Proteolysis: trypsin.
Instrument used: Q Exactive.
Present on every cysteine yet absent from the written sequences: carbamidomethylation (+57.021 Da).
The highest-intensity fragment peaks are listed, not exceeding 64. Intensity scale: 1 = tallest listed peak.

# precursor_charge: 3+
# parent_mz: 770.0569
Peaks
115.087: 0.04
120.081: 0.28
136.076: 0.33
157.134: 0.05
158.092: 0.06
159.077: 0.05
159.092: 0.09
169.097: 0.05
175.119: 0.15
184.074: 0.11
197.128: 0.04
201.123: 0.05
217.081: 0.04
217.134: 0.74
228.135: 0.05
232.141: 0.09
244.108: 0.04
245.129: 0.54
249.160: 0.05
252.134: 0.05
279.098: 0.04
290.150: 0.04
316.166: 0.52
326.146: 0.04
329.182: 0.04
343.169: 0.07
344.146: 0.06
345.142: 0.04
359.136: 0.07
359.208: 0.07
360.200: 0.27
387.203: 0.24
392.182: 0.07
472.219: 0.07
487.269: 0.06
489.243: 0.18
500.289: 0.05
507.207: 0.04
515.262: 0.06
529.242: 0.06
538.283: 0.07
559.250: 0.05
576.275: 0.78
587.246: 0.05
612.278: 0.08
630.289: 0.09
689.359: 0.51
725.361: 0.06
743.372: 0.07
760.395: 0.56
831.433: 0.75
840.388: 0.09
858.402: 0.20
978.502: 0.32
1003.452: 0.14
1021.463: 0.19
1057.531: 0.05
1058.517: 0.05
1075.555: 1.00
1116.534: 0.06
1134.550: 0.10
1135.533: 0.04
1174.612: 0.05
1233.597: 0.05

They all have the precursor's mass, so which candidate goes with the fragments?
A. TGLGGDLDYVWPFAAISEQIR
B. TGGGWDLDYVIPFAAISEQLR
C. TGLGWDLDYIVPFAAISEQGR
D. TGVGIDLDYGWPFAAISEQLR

C: TGLGWDLDYIVPFAAISEQGR. Count of matched b and y ions: 4 for A, 3 for B, 19 for C and 3 for D.

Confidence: firm
Assigned peaks: 120.081 immonium F, 136.076 immonium Y, 158.092 y1-17, 159.077 b2, 159.092 immonium W, 175.119 y1, 197.128 internal VP, 201.123 internal IS, 217.081 internal SE, 217.134 internal PF-28, 228.135 internal GLG, 232.141 y2, 244.108 internal GW, 245.129 internal PF, 279.098 internal DY, 290.150 internal FAA, 316.166 internal PFA, 329.182 b4, 343.169 y3-17, 344.146 internal DLD, 345.142 internal SEQ, 359.136 internal GWD, 360.200 y3, 387.203 internal PFAA, 392.182 internal LDY, 472.219 y4-17, 487.269 a5, 489.243 y4, 500.289 internal PFAAI, 507.207 internal DLDY, 515.262 b5, 538.283 y10^2, 559.250 y5-17, 576.275 y5, 612.278 b6-18, 630.289 b6, 689.359 y6, 725.361 b7-18, 743.372 b7, 760.395 y7, 831.433 y8, 840.388 b8-18, 858.402 b8, 978.502 y9, 1003.452 b9-18, 1021.463 b9, 1075.555 y10, 1116.534 b10-18, 1134.550 b10